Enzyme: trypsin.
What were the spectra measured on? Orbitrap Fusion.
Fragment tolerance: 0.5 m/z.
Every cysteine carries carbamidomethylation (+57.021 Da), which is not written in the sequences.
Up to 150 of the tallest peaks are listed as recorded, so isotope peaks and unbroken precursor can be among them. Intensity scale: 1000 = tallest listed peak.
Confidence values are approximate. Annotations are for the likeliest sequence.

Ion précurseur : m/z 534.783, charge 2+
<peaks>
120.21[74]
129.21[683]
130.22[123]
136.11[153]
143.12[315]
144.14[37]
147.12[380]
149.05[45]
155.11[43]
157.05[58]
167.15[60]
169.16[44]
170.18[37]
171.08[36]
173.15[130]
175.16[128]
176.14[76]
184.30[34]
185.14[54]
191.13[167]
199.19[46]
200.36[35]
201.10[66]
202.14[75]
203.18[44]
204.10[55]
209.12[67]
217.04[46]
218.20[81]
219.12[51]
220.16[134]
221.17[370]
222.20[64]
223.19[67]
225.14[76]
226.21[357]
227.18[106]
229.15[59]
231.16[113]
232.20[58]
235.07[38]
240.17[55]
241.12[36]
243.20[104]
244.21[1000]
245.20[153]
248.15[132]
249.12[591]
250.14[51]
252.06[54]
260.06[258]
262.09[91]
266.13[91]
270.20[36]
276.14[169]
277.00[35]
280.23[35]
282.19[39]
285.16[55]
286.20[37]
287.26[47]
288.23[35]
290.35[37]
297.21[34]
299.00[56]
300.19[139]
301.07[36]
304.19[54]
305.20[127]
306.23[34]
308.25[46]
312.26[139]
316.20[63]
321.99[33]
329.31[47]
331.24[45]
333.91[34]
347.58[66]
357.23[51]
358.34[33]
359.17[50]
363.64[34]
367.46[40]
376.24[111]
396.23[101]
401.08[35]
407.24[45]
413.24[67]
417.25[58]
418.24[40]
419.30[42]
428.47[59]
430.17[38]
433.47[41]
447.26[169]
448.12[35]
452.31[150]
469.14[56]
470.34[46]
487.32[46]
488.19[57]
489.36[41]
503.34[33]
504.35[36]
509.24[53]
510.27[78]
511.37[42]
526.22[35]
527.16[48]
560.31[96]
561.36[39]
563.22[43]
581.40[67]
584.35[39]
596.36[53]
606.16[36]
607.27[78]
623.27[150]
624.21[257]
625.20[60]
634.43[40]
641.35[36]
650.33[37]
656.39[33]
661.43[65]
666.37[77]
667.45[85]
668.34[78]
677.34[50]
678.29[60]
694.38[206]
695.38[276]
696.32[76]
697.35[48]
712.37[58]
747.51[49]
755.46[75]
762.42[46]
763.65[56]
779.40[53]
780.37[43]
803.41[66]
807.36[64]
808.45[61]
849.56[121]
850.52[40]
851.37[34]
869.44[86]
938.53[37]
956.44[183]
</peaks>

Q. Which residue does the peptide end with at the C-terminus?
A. Residue: lysine (K).

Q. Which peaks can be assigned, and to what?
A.
mz,ion
147.12,y1 +K
244.21,y2 +P
357.23,y3 +L
656.39,y6 +NNA
803.41,y7 +F
266.13,b2 +QH
527.16,b4 +FN
641.35,b5 +N
712.37,b6 +A
129.21,y1-H2O
226.21,y2-H2O
248.15,b2-H2O
249.12,b2-NH3
396.23,b3-NH3
509.24,b4-H2O
623.27,b5-H2O
624.21,b5-NH3
694.38,b6-H2O
695.38,b6-NH3
807.36,b7-H2O
625.20,b5-NH3 iso1
696.32,b6-NH3 iso1

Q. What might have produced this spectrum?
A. QHFNNALPK, almost certain

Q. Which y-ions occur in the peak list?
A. y1, y2, y3, y6 and y7.

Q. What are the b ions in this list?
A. b2, b4, b5 and b6.